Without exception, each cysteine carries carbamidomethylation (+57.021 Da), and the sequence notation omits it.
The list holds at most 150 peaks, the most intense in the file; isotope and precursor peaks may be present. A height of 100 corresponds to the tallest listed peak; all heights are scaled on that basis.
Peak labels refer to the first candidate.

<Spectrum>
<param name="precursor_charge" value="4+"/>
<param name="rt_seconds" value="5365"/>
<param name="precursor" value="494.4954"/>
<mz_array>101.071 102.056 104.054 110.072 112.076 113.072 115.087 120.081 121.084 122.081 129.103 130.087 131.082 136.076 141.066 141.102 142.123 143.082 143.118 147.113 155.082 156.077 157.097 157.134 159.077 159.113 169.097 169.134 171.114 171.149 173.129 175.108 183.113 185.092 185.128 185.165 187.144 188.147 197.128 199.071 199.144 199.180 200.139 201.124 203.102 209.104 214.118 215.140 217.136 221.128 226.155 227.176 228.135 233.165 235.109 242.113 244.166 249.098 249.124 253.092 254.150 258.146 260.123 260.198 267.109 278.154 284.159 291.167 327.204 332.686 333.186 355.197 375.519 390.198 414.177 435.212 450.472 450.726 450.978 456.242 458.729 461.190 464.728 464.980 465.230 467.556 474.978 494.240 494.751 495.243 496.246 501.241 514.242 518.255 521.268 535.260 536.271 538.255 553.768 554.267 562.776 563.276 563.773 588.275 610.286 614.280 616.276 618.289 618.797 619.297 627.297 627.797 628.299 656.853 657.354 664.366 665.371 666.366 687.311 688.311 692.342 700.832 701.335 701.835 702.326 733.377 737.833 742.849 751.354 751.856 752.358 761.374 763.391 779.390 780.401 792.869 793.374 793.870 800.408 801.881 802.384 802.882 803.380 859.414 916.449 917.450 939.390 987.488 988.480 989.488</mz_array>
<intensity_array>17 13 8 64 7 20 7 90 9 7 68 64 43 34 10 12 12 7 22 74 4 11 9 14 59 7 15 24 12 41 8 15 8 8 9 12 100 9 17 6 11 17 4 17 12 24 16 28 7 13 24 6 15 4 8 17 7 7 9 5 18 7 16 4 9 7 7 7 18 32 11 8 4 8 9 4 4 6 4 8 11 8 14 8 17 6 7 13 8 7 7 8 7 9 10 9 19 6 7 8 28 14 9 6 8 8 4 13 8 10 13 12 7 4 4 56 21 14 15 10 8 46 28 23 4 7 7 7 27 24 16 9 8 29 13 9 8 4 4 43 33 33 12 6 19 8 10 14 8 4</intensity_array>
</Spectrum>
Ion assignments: 102.056: imm. E, 104.054: imm. M, 110.072: imm. H, 120.081: imm. F, 121.084: imm. F M+1, 129.103: y1-18, 130.087: y1-17, 131.082: a2, 141.066: b2-18, 147.113: y1, 159.077: b2, 175.108: int(TT-28), 185.092: int(TT-18), 187.144: int(TI-28), 188.147: int(TI-28) M+1, 197.128: int(TI-18), 203.102: int(TT), 209.104: int(HA), 215.140: int(TI), 221.128: int(TF-28), 242.113: b3-18, 249.098: int(EH-18), 249.124: int(TF), 253.092: int(HN(deam)), 260.123: b3, 267.109: int(EH), 278.154: y2, 332.686: y5(2+), 333.186: y5(2+) M+1, 355.197: b4-18, 375.519: y9(3+), 390.198: y6(2+), 414.177: int(FEH), 456.242: b5-18, 458.729: y7(2+), 461.190: int(HAHN(deam)), 467.556: y11(3+), 501.241: y12(3+), 518.255: int(MRVM), 554.267: y9-17(2+), 562.776: y9(2+), 563.276: y9(2+) M+1, 563.773: y9(2+) M+2, 610.286: b16(3+), 618.289: y10-18(2+), 627.297: y10(2+), 627.797: y10(2+) M+1, 628.299: y10(2+) M+2, 664.366: y5, 665.371: y5 M+1, 700.832: y11(2+), 701.335: y11(2+) M+1, 701.835: y11(2+) M+2, 742.849: y12-17(2+), 751.354: y12(2+), 751.856: y12(2+) M+1, 752.358: y12(2+) M+2, 779.390: y6, 792.869: y13-18(2+), 793.374: y13-18(2+) M+1, 793.870: y13-18(2+) M+2, 801.881: y13(2+), 802.384: y13(2+) M+1, 802.882: y13(2+) M+2, 803.380: y13(2+) M+3, 916.449: y7, 917.450: y7 M+1, 987.488: y8
Proposed peptide: TGTITTFEHAHN(deam)MRVMK (99%)
Molecular formula: C84H135N25O26S2
Calculated mass: 1973.9452 Da
Precursor mass error: +3.7 ppm
Bond coverage: 13 of 16
Species: Homo sapiens
Observed mass: 1973.952 Da
Residues whose order the peaks leave open: T1-G2, M13-V15

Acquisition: This one is from Homo sapiens. The sample: method: Q Exactive, LC-MS/MS. The digest was prepared with trypsin. Ion dissociation was performed by HCD.